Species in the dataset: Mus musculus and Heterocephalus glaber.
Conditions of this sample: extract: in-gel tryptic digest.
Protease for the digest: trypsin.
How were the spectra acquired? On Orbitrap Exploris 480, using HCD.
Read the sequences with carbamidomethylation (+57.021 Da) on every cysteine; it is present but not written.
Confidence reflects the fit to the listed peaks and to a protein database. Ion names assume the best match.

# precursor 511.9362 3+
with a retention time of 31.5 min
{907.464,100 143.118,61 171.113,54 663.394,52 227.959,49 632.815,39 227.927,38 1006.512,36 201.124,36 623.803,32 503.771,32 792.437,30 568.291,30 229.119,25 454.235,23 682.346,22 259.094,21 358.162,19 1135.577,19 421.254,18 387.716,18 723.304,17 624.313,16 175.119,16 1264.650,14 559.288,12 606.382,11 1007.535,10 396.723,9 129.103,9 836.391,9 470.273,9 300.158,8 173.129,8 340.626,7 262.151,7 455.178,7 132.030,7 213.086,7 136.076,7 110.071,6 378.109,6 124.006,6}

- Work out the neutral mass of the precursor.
  1532.787 Da, which is the difference m/z − 1.00728 multiplied by 3.

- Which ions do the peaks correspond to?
  907.464 is y8 | 143.118 is a2 | 171.113 is b2 | 663.394 is y6 | 632.815 is y11(2+) | 201.124 is internal-VE-28 | 623.803 is y11-18(2+) | 503.771 is y9(2+) | 792.437 is y7 | 568.291 is y10(2+) | 229.119 is internal-VE | 454.235 is y8(2+) | 682.346 is y12(2+) | 259.094 is internal-EE | 358.162 is internal-VEE | 1135.577 is y10 | 421.254 is y3 | 387.716 is y7-18(2+) | 175.119 is y1 | 559.288 is y10-18(2+) | 396.723 is y7(2+) | 300.158 is internal-AVE

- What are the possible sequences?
  VAVEEVDEGGKFVR
Assignment confidence: confident

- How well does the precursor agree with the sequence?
  Against the calculated m/z of 511.9351, the error is +2.1 ppm.